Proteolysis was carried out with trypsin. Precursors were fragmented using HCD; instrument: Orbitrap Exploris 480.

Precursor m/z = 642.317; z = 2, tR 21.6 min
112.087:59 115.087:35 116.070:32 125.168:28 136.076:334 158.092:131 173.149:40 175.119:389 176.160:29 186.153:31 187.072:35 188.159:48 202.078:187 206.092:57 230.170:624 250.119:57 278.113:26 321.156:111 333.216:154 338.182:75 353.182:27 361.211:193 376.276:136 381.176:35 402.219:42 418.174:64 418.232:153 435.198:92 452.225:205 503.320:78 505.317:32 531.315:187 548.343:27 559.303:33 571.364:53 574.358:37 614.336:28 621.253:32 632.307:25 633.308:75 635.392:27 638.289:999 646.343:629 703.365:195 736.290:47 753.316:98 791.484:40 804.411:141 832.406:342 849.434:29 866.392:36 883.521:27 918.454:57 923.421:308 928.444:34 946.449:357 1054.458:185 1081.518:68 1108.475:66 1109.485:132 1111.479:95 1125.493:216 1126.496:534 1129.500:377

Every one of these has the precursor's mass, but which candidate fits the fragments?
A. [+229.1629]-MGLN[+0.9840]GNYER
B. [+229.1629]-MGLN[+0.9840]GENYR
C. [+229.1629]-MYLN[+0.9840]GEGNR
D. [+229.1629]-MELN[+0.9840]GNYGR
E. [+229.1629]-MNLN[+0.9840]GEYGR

[+229.1629]-MGLN[+0.9840]GENYR, choice B. b and y ions with a match: 10 for A, 14 for B, 3 for C, 3 for D and 4 for E.

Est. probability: 0.99
Fragment annotation:
m/z 112.087: imm R-NH3
m/z 136.076: imm Y
m/z 158.092: y(1)-NH3
m/z 175.119: y(1)
m/z 187.072: internal GE
m/z 230.170: intact tag
m/z 250.119: internal NY-CO
m/z 278.113: internal NY
m/z 321.156: y(2)-NH3
m/z 333.216: a(1)
m/z 338.182: y(2)
m/z 361.211: b(1)
m/z 418.232: b(2)
m/z 435.198: y(3)-NH3
m/z 452.225: y(3)
m/z 503.320: a(3)
m/z 531.315: b(3)
m/z 633.308: parent-H2O++
m/z 638.289: y(5)
m/z 646.343: b(4)
m/z 703.365: b(5)
m/z 736.290: y(6)-NH3
m/z 753.316: y(6)
m/z 804.411: a(6)
m/z 832.406: b(6)
m/z 866.392: y(7)
m/z 918.454: a(7)
m/z 923.421: y(8)
m/z 928.444: b(7)-H2O
m/z 946.449: b(7)